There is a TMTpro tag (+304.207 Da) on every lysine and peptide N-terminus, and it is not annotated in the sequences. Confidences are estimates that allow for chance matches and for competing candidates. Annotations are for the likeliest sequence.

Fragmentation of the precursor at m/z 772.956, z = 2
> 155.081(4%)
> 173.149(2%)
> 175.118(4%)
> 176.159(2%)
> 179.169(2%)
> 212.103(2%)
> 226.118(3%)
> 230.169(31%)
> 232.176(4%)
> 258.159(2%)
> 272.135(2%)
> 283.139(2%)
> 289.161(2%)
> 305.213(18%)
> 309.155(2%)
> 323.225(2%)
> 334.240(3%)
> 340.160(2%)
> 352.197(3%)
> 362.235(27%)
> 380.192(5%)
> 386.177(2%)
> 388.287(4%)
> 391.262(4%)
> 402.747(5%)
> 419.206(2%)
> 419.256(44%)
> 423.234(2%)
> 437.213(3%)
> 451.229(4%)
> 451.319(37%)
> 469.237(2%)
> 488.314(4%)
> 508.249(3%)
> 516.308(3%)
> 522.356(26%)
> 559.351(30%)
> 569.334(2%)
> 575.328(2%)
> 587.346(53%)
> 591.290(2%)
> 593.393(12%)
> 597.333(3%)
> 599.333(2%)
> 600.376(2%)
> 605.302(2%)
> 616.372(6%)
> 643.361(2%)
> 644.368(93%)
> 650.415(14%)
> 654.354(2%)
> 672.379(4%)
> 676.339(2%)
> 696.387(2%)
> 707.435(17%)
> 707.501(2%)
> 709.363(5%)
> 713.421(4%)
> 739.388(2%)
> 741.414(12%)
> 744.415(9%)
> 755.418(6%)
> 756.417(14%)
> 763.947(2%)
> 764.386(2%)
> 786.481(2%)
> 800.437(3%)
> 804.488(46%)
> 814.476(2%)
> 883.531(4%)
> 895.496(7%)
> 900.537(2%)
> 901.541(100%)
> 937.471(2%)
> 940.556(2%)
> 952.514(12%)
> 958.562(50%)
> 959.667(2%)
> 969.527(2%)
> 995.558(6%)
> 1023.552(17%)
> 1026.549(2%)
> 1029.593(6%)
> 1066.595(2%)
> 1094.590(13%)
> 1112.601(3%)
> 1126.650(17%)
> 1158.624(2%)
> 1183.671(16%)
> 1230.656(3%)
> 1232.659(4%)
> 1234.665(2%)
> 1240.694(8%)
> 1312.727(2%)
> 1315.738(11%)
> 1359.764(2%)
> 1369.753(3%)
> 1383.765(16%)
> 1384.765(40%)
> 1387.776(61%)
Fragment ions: {"451.32": "y1 +K", "522.36": "y2 +A", "593.39": "y3 +A", "650.42": "y4 +G", "707.44": "y5 +G", "804.49": "y6 +P", "402.75": "y6^2", "901.54": "y7 +P", "958.56": "y8 +G", "1029.59": "y9 +A", "1126.65": "y10 +P", "1183.67": "y11 +G", "362.24": "b1 +G", "419.26": "b2 +G", "516.31": "b3 +P", "587.35": "b4 +A", "644.37": "b5 +G", "741.41": "b6 +P", "895.50": "b8 +PG", "952.51": "b9 +G", "1023.55": "b10 +A", "1094.59": "b11 +A", "569.33": "b4-18", "334.24": "a1", "391.26": "a2", "488.31": "a3", "559.35": "a4", "616.37": "a5", "713.42": "a6", "995.56": "a10", "1066.60": "a11", "763.95": "p-18^2", "155.08": "int(GP)", "212.10": "int(PGG)", "226.12": "int(GPA)", "283.14": "int(GPAG)", "309.16": "int(GPPG)", "380.19": "int(PPGGA)", "451.23": "int(PPGGAA)", "305.21": "tag ion"}
Sequence: GGPAGPPGGAAK
Confidence: secure
Modifications: only the fixed ones | Elemental formula: C56[13C]14H115N15[15N]4O19 | Calculated mass: 1543.8968 Da | Source protein: Cell cycle control protein 50A (Tmem30a, Q8VEK0) | Species: Mus musculus | Neutral mass: 1543.897 Da | Termini: one end was not made by the enzyme

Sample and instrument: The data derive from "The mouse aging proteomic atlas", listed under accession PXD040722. The sample analysed here came from Mus musculus. For digestion, trypsin was used. Instrument = Orbitrap Fusion Lumos.